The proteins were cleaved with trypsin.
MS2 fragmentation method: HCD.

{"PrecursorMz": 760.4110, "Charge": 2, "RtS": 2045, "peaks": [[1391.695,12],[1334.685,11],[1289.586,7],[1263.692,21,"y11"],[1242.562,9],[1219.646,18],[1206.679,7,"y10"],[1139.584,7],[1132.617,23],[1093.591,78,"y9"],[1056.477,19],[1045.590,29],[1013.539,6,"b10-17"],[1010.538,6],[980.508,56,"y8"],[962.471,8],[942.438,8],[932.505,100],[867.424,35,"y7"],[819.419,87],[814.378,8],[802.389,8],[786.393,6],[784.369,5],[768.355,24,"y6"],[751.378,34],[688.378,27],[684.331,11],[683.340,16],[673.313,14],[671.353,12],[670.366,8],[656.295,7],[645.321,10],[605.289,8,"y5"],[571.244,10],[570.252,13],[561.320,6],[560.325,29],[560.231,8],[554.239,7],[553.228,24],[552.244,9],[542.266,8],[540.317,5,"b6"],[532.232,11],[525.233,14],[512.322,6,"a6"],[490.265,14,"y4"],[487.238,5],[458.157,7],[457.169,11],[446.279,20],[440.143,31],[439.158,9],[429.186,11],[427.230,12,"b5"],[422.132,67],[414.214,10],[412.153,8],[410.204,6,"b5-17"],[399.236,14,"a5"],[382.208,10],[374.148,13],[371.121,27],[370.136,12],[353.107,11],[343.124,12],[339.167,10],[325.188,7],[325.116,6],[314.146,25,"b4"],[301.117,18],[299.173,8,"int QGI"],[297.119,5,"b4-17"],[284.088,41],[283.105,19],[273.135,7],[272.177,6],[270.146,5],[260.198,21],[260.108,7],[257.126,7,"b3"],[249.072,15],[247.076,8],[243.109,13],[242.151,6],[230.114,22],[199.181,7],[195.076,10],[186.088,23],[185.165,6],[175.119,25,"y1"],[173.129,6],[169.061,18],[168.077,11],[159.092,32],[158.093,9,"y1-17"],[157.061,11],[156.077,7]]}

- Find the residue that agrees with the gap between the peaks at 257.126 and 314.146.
  The two peaks differ by 57.020; this matches glycine (G), residue mass 57.021.

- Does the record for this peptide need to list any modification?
  Nope.

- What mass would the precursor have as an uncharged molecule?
  1518.807 Da, where the mass equals 2 times (m/z − 1.00728).

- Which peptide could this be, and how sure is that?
  GAQGIIIVYDVTDR
Match confidence: 98%
Another precursor seems to contribute: QGDSSIIMQNWIK [z=2] - b2 186.088, y2 260.198, b3 301.117, y3 446.279, y4 560.325, y5 688.378, y6 819.419, y7 932.505, y8 1045.590, y9 1132.617, y10 1219.646, y11 1334.685, y12 1391.695